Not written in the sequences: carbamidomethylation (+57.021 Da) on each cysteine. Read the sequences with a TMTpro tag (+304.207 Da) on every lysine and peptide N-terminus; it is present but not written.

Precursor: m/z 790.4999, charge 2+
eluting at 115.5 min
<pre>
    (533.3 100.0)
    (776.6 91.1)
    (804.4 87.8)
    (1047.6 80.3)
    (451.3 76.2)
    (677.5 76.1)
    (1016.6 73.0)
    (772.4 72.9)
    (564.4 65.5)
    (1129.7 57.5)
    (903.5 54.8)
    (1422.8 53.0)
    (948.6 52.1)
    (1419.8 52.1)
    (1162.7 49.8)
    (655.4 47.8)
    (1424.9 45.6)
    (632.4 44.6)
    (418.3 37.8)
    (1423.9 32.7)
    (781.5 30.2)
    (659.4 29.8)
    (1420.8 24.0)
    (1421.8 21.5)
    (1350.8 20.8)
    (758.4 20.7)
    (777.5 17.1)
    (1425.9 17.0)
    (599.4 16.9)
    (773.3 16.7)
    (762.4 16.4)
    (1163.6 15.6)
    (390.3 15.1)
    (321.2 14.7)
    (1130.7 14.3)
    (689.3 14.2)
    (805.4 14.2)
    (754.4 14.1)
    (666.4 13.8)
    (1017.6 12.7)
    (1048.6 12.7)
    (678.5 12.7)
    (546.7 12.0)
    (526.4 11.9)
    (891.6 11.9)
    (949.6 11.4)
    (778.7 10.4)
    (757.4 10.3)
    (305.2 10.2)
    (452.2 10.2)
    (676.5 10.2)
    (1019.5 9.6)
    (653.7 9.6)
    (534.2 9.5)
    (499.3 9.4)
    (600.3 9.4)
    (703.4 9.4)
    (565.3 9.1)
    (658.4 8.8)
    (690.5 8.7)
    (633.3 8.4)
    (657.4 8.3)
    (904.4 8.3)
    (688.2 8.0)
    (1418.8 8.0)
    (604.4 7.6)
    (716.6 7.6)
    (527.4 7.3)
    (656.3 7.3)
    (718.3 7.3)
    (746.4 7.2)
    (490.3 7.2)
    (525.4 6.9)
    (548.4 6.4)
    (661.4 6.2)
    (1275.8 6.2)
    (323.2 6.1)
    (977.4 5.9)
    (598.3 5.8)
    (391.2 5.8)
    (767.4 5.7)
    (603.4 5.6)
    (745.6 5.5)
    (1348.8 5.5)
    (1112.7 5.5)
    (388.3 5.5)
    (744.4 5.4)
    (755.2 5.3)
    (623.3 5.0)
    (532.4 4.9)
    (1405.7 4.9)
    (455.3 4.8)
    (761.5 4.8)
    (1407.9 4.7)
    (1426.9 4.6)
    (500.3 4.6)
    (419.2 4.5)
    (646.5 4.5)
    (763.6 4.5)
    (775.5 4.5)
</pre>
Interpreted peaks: 451.3 y1; 564.4 y2; 677.5 y3; 776.6 y4; 891.6 y5; 948.6 y6; 1047.6 y7; 1162.7 y8; 418.3 b1; 533.3 b2; 632.4 b3; 689.3 b4; 804.4 b5; 903.5 b6; 1016.6 b7; 1129.7 b8; 659.4 y3-H2O; 390.3 a1; 604.4 a3; 661.4 a4; 781.5 precursor-H2O++; 419.2 b1 13C; 452.2 y1 13C; 534.2 b2 13C; 565.3 y2 13C; 633.3 b3 13C; 678.5 y3 13C; 777.5 y4 13C; 805.4 b5 13C; 904.4 b6 13C; 949.6 y6 13C; 1017.6 b7 13C; 1048.6 y7 13C; 1130.7 b8 13C; 1163.6 y8 13C
Candidate peptides:
* IDVGDVILK | secure
Mods: only the fixed ones
Elemental formula: C60[13C]14H128N12[15N]4O20
Error: +0.7 ppm
Matched intensity: 59%
Protein match: Tyrosine-protein phosphatase non-receptor type 13 (PTPN13, Q12923)
Residues: 1548-1556
Organism: Homo sapiens
Observed mass: 1578.985 Da

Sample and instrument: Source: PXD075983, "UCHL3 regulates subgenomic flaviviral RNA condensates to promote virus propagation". Biological source: Homo sapiens. Enzyme used for proteolysis: trypsin. Setup: Q Exactive HF, CID. Fragment tolerance: 0.5 m/z.